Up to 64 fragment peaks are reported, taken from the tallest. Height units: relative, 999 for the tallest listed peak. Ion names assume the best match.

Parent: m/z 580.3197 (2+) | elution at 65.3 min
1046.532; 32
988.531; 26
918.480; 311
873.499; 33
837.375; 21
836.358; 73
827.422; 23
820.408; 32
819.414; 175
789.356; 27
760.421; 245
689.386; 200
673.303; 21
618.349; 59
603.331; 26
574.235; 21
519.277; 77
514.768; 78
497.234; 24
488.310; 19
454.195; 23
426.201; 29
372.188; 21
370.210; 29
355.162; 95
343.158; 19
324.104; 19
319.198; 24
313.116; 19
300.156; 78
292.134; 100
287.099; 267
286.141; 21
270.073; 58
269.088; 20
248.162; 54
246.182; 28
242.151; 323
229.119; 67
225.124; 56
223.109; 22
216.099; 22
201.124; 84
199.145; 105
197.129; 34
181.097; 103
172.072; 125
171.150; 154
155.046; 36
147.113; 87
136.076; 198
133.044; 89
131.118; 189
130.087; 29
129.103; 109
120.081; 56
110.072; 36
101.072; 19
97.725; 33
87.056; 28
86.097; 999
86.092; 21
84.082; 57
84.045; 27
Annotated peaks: 147.113 y1, 246.182 y2, 488.310 y4, 603.331 y5, 819.414 y7, 918.480 y8, 1046.532 y9, 242.151 b2, 129.103 y1-H2O, 130.087 y1-NH3, 514.768 y9-H2O++, 225.124 b2-NH3, 84.045 immonium E-H2O, 84.082 immonium K-NH3, 86.097 immonium L/I, 101.072 immonium Q
Suggested sequence: IQVSEDEIVK
Estimated confidence: 99%
Also possible: n/a
Modifications: none
Elemental formula: C50H86N12O19
Calculated monoisotopic mass: 1158.6132 Da
Error: +10.0 ppm
Explained intensity: 43%
Bonds covered: 7 of 9
Species: Nematostella vectensis

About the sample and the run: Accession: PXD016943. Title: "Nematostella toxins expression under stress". The sample material stems from Nematostella vectensis. Proteolysis was carried out with trypsin. For these measurements the instrument was Q Exactive and fragmentation was done by HCD.